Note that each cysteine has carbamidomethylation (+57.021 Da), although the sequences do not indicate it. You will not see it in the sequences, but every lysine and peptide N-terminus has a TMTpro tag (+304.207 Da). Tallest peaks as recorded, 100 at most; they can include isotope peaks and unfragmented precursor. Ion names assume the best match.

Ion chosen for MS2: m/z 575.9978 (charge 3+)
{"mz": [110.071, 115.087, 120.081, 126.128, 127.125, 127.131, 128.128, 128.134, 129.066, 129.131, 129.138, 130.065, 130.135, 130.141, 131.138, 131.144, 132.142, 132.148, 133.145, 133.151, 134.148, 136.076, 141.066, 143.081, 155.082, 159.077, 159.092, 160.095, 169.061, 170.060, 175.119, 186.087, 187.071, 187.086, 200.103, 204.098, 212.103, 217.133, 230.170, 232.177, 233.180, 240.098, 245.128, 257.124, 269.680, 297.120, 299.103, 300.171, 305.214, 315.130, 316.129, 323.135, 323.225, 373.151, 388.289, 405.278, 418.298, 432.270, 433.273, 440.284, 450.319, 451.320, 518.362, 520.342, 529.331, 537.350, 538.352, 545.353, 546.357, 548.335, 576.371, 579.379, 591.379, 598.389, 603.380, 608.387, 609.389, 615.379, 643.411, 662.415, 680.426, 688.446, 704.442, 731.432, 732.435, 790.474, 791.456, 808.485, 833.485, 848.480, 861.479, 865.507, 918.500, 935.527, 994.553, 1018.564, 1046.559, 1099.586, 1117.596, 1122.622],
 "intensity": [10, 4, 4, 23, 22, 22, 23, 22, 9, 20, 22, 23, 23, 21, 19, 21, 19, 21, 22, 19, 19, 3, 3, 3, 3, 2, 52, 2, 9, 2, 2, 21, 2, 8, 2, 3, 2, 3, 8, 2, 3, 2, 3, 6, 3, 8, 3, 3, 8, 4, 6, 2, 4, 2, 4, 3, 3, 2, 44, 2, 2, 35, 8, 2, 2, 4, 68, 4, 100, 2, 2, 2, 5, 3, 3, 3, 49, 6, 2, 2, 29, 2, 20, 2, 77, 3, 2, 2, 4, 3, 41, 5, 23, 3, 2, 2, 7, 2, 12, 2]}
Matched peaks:
546.357  b_2
732.435  b_3
538.352  y_2
159.092  imm. W
609.389  y_3
433.273  b_1
861.479  b_4
451.320  y_1
680.426  y_4
918.500  b_5
130.135  reporter
126.128  reporter
128.128  reporter
127.125  reporter
133.145  reporter
128.134  reporter
127.131  reporter
129.138  reporter
131.144  reporter
130.141  reporter
186.087  internal-GQ
132.148  reporter
129.131  reporter
704.442  a_3
131.138  reporter
132.142  reporter
133.151  reporter
134.148  reporter
1117.596  b_7
169.061  internal-EG-18
518.362  a_2
297.120  internal-EGQ-18
305.214  whole tag
1046.559  b_6
316.129  internal-WE
257.124  internal-GQA
591.379  y_3-18
865.507  y_6
115.087  internal-AA-28
833.485  a_4
315.130  internal-EGQ
405.278  a_1
300.171  internal-LW
143.081  internal-AA
269.680  y_2^2+
848.480  y_6-17
141.066  internal-AS-18
790.474  y_5-18
1018.564  a_6
160.095  imm. W isotope
373.151  internal-WEG
520.342  y_2-18
662.415  y_4-18
1099.586  b_7-18
529.331  b_2-17
159.077  internal-AS
791.456  y_5-17
200.103  internal-QA
187.071  internal-EG
808.485  y_5
994.553  y_7
Assignment: QLWEGQAASK (confidence 0.99)
Calculated mass: 1724.9707 Da | Intensity explained: 87% | Bond coverage: 9 of 9 | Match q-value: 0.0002 | Protein match: Spectrin repeat containing nuclear envelope protein 1 (Syne1, A0ABK0LEP2)

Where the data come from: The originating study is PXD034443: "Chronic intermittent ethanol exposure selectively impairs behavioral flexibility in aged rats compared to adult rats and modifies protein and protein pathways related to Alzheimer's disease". Material from Rattus norvegicus was analysed. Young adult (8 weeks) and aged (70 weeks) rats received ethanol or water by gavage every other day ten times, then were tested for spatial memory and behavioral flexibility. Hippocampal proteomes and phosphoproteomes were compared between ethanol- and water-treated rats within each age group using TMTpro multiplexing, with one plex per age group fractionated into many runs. The protease here was trypsin. Source instrument: Q Exactive HF.